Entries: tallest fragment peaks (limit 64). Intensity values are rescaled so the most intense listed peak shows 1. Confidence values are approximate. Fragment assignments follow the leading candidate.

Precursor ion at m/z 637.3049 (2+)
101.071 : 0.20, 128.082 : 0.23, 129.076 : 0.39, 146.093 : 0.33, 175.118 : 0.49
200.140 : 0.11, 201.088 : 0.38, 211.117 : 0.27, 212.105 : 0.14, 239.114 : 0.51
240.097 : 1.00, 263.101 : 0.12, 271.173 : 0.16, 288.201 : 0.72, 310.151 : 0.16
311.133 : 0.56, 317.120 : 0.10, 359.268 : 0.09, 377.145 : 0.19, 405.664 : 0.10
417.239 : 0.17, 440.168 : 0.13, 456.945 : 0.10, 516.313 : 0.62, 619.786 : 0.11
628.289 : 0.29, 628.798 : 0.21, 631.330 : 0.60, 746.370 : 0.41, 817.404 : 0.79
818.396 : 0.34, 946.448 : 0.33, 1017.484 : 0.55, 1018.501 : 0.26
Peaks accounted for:
101.071 a1
175.118 y1
201.088 int(AE)
239.114 b2-18
240.097 b2-17
271.173 y2-17
288.201 y2
310.151 b3-18
311.133 b3-17
417.239 y3
516.313 y4
628.289 precursor-18^2
628.798 precursor-17^2
746.370 y6
817.404 y7
946.448 y8
1017.484 y9
ID: QQAEADDVEIR
How sure: confident
Runners-up: none found
Modified residues: none
Explained intensity: 67%
Backbone bonds with an ion: 8 of 10
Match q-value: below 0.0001
Protein: Translation initiation factor IF-2 (infB, Q04LW0)
Location: 799-809
Taxon: Streptococcus pneumoniae
Measured neutral mass: 1272.595 Da
Stretches of unproven order: none

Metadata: The study covers Streptococcus pneumoniae TIGR4 and Streptococcus pneumoniae D39. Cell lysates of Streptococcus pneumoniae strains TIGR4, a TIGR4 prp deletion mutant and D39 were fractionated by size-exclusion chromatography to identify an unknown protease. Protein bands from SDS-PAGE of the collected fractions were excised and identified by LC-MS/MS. Sample conditions: strain: D39; genotype: wild type; material: cell lysate; extract: size-exclusion fractions 4-5, >10 kDa, SDS-PAGE band. The peptides result from digestion with trypsin. The instrument was Q Exactive HF.